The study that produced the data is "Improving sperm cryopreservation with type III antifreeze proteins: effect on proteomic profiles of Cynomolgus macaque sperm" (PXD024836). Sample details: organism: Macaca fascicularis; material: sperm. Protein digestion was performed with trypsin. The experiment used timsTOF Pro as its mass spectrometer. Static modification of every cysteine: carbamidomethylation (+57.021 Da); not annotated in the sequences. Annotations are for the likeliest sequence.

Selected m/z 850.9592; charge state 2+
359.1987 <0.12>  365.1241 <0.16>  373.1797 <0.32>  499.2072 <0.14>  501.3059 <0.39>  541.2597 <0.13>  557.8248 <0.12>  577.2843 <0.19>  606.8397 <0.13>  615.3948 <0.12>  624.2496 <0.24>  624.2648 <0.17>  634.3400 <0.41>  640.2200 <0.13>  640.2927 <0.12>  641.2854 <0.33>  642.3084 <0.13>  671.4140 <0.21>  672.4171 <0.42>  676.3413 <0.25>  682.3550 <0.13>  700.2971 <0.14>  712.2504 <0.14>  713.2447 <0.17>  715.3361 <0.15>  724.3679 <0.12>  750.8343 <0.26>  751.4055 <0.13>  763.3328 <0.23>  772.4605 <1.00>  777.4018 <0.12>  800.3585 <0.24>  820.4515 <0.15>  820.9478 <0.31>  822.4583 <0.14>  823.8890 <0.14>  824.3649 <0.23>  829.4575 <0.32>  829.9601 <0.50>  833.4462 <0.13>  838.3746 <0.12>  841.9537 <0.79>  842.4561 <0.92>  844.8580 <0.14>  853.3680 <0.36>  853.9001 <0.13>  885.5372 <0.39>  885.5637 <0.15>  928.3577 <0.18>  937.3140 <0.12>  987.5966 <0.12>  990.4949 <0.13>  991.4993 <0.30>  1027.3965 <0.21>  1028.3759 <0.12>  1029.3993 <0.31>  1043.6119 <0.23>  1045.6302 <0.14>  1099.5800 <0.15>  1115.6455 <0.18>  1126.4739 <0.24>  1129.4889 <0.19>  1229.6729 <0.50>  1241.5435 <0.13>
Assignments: 501.31 = y4, 671.41 = y6, 772.46 = y7, 885.56 = y8, 1043.61 = y10, 557.82 = y11²⁺, 1229.67 = y12, 751.41 = y14²⁺, 715.34 = b7, 606.84 = y12-NH3²⁺, 640.29 = b6-H2O, 641.29 = b6-NH3, 841.95 = prec-H2O²⁺, 842.46 = prec-NH3²⁺
Ranked matches:
  QATK[+43.0058]DAGTITGLNVLR: about even, 60%
  [+43.0058]-QATKDAGTITGLNVLR: less likely, 25%
  anything else: less likely, 15%
Precursor neutral mass: 1699.904 Da